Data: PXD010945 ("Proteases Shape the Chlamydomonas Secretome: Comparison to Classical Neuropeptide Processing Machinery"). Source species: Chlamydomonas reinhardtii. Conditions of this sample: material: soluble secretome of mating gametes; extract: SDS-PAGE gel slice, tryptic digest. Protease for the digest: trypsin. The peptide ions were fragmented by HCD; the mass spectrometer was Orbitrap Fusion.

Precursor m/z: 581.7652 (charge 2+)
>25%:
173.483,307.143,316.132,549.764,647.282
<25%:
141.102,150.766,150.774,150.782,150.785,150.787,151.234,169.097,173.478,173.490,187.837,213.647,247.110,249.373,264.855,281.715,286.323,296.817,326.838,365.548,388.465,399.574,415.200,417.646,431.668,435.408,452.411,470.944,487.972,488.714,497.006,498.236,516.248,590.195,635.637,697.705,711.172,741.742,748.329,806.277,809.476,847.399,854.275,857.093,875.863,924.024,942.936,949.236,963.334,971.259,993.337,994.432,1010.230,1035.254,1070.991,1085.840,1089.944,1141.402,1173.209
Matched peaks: 141.102: a2; 169.097: b2; 307.143: y2; 316.132: b3; 415.200: b4; 488.714: y9-H2O++; 498.236: b5-H2O; 516.248: b5; 549.764: p-CH4SO++; 647.282: y6; 748.329: y7; 847.399: y8; 994.432: y9
Putative peptide: PAM[Oxidation]VTPGADC[Carbamidomethyl]K
P(correct): 99%
Error: +0.0 ppm; Matched intensity: 35%; Cleavages seen: 5 of 10; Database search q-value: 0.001; Protein: Fructose-bisphosphate aldolase 1, chloroplastic (ALDCHL, Q42690); Precursor neutral mass: 1161.516 Da